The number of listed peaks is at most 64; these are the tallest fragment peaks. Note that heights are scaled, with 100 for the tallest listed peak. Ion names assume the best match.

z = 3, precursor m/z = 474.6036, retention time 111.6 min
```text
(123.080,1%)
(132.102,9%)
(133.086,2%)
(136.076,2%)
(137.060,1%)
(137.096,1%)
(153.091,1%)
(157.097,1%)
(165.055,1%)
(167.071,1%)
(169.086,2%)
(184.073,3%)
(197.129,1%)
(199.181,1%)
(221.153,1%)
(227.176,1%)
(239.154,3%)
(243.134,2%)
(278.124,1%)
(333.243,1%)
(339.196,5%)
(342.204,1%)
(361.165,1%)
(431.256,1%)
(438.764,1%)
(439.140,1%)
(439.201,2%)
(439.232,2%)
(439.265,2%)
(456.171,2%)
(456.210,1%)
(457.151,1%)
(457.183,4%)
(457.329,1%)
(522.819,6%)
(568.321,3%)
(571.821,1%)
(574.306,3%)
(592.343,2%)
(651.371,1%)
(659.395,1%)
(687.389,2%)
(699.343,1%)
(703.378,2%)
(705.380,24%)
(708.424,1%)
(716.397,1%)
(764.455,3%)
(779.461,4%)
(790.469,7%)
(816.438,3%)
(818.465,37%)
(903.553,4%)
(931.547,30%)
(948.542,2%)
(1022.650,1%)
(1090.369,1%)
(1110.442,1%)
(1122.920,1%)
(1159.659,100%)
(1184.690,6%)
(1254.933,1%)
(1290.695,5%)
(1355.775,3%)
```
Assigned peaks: 132.102 y1 +L; 568.321 b5; 705.380 b6 +H; 818.465 b7 +L; 931.547 b8 +L; 522.819 b9²⁺ +L; 1159.659 b10 +D; 1290.695 b11 +M; 571.821 b10-NH3²⁺; 157.097 a2; 790.469 a7; 903.553 a8; 199.181 internal LL-CO; 227.176 internal LL; 342.204 internal LLD
Possible peptides:
#1 SPRQVHLLLDML | 99%
Monoisotopic mass: 1420.7861 Da | Matched intensity: 71% | Protein: Autophagy-related protein 2 homolog B (ATG2B, Q96BY7) | Organism: Homo sapiens

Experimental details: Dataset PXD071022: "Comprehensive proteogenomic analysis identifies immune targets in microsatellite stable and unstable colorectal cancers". Species sampled: Homo sapiens. No protease was added before measurement. Measured on Orbitrap Ascend.